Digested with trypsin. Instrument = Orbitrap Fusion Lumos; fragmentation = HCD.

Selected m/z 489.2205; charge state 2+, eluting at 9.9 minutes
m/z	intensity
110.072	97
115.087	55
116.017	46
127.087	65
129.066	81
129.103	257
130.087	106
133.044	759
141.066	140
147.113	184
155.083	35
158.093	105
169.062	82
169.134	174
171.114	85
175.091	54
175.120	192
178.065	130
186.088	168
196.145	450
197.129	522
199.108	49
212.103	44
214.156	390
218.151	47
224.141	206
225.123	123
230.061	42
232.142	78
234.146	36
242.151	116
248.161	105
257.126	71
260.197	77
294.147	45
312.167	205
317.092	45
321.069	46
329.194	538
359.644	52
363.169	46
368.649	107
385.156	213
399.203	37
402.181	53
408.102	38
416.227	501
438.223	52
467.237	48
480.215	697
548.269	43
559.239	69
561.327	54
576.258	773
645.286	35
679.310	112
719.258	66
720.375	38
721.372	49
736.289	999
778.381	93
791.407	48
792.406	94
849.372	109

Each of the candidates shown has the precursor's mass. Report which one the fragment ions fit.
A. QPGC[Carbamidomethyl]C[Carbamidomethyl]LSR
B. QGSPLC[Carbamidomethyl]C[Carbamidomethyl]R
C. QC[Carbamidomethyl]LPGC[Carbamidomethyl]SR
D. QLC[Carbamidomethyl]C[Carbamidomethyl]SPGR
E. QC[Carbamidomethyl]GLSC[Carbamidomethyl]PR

Option D: QLC[Carbamidomethyl]C[Carbamidomethyl]SPGR.

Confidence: very strong, 99%
Peak assignments:
y1 175.120
y2 232.142
y3 329.194
y4 416.227
y5 576.258
y6 736.289
y6++ 368.649
y7 849.372
b2 242.151
b3 402.181
y1-NH3 158.093
y3-NH3 312.167
y4-NH3 399.203
y6-NH3 719.258
y6-H2O++ 359.644
b2-H2O 224.141
b2-NH3 225.123
b3-NH3 385.156
a2 214.156
precursor-H2O++ 480.215
int. PG-CO 127.087
int. PG 155.083
int. C[Carbamidomethyl]C[Carbamidomethyl] 321.069
int. C[Carbamidomethyl]C[Carbamidomethyl]S 408.102
C(cam) immonium 133.044